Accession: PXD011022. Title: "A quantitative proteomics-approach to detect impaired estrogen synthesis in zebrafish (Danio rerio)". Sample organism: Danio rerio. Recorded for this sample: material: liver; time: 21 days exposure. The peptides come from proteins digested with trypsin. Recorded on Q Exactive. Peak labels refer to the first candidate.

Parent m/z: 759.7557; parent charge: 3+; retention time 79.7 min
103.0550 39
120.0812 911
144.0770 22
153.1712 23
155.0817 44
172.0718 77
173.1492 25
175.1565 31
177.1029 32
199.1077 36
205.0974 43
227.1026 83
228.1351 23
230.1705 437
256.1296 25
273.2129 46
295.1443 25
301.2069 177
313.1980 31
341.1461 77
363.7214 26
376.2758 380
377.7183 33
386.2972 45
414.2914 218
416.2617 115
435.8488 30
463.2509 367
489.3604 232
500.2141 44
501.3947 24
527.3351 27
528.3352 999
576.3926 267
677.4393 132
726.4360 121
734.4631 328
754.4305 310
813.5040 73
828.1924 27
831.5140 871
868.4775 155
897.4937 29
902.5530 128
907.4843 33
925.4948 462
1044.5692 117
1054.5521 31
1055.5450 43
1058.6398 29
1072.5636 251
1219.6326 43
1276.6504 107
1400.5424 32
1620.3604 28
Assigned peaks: y1 at 376.2758; y2 at 489.3604; y3 at 576.3926; y4 at 677.4393; y5 at 734.4631; y6 at 831.5140; y6²⁺ at 416.2617; y7 at 902.5530; y9 at 1058.6398; b1 at 301.2069; b2 at 414.2914; b3 at 528.3352; b5 at 754.4305; b6 at 868.4775; b7 at 925.4948; b8 at 1072.5636; b9 at 1219.6326; b10 at 1276.6504; y6-H2O at 813.5040; b7-H2O at 907.4843; b8-H2O at 1054.5521; b8-NH3 at 1055.5450; a1 at 273.2129; a2 at 386.2972; a5 at 726.4360; a8 at 1044.5692; internal-NG-CO at 144.0770; internal-PG at 155.0817; internal-NG at 172.0718; internal-GF-CO at 177.1029; internal-PE-CO at 199.1077; internal-GF at 205.0974; internal-PE at 227.1026; internal-IN at 228.1351; internal-PGT at 256.1296; internal-FF at 295.1443; internal-NPE at 341.1461; imm F at 120.0812; tag ion at 230.1705
Match: (+229.16)-AINPENGFFGVAPGTSLK(+229.16)
Assignment confidence: very strong
Calculated mass: 2276.2571 Da | Mass error: -5.2 ppm | Bonds covered: 16 of 17 | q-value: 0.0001 | Species: Danio rerio | Measured neutral mass: 2276.245 Da